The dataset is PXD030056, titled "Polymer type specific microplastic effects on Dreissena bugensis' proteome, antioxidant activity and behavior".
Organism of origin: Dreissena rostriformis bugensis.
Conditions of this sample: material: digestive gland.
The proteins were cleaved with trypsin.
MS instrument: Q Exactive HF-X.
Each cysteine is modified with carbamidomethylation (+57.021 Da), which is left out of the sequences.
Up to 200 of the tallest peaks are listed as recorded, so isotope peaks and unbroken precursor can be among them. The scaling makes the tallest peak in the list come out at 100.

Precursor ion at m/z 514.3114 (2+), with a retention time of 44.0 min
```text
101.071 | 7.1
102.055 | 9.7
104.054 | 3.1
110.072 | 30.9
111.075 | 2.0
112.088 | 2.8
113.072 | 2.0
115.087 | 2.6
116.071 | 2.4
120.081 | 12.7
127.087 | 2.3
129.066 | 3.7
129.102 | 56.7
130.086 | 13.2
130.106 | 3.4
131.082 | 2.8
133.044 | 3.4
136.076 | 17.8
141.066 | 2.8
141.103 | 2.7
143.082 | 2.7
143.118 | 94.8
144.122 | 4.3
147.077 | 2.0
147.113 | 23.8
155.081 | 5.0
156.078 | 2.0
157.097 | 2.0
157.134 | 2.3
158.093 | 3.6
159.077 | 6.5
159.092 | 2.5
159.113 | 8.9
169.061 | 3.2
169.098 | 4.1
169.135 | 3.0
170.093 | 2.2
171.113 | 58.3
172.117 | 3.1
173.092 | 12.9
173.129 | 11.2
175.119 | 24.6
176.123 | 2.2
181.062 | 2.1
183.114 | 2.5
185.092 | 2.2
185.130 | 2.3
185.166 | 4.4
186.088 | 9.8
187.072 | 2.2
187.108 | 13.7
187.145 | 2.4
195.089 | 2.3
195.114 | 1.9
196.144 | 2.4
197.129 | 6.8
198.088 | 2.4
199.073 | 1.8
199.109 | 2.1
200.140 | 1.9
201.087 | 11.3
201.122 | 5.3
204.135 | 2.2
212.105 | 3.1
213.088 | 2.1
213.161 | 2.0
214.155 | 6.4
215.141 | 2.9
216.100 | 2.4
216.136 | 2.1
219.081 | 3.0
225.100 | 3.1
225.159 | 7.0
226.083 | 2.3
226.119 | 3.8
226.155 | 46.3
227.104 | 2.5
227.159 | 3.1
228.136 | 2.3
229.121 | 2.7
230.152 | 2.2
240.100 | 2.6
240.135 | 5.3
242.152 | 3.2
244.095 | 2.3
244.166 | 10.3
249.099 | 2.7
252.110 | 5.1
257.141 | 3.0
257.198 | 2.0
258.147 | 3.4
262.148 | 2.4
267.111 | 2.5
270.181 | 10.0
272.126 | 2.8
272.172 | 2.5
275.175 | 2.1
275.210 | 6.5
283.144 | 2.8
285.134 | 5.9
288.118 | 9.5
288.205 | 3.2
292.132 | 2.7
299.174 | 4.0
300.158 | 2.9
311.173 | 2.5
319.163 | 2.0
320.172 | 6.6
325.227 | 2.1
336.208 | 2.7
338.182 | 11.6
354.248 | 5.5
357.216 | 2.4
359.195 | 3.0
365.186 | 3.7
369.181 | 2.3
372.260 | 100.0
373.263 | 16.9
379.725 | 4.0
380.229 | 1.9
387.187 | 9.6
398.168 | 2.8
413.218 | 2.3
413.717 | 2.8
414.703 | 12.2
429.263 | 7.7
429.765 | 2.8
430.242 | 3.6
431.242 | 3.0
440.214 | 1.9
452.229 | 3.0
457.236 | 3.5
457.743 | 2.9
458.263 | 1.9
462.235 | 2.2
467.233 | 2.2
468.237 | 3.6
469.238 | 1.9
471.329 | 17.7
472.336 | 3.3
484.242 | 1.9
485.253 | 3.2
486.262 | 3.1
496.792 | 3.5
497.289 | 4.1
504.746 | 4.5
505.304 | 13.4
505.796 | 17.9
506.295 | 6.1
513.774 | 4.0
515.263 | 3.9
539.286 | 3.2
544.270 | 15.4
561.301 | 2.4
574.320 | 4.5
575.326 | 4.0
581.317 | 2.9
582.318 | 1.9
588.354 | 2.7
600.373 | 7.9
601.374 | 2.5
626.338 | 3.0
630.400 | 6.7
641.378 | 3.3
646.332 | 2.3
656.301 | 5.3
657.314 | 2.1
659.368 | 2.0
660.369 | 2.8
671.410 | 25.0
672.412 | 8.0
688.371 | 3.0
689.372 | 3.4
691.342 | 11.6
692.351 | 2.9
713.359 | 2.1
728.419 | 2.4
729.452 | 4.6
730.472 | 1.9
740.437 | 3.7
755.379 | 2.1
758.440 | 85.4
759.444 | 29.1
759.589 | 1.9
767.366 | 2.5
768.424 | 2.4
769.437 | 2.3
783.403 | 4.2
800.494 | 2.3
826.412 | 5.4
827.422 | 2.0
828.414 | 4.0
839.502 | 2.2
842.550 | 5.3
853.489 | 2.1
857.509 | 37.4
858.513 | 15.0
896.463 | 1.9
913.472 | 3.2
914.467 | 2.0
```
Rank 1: GIVSAEVPKK
How sure: 0.99
Elemental formula: C46H82N12O14
Calculated monoisotopic mass: 1026.6073 Da
Mass error: +0.9 ppm
Intensity explained: 61%
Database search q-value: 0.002
Stretches of unproven order: G1-I2
Interpreted peaks:
102.055	Imm-E
129.102	y1-H2O
130.086	y1-NH3
130.106	y1-H2O isotope
131.082	internal SA-CO
141.066	internal SA-H2O
143.118	a2
144.122	a2 isotope
147.113	y1
159.077	internal SA
159.113	internal VS-CO
169.098	internal VS-H2O
169.135	internal VP-CO
171.113	b2
172.117	b2 isotope
173.092	internal AE-CO
185.166	internal IV-CO
187.108	internal VS
197.129	internal VP
201.087	internal AE
201.122	internal EV-CO
213.161	internal IV
226.155	internal PK
227.159	internal PK isotope
229.121	internal EV
240.135	internal VSA-H2O
257.198	y2-H2O
258.147	internal VSA
270.181	b3
275.210	y2
288.118	internal SAE
336.208	y6^2
354.248	y3-H2O
357.216	b4
372.260	y3
373.263	y3 isotope
379.725	y7^2
380.229	y7^2 isotope
387.187	internal VSAE
429.263	y8^2
429.765	y8^2 isotope
471.329	y4
472.336	y4 isotope
505.304	precursor-H2O^2
505.796	precursor-NH3^2
506.295	precursor-NH3^2 isotope
539.286	b6-H2O
600.373	y5
601.374	y5 isotope
671.410	y6
672.412	y6 isotope
740.437	y7-H2O
758.440	y7
759.444	y7 isotope
839.502	y8-H2O
857.509	y8
858.513	y8 isotope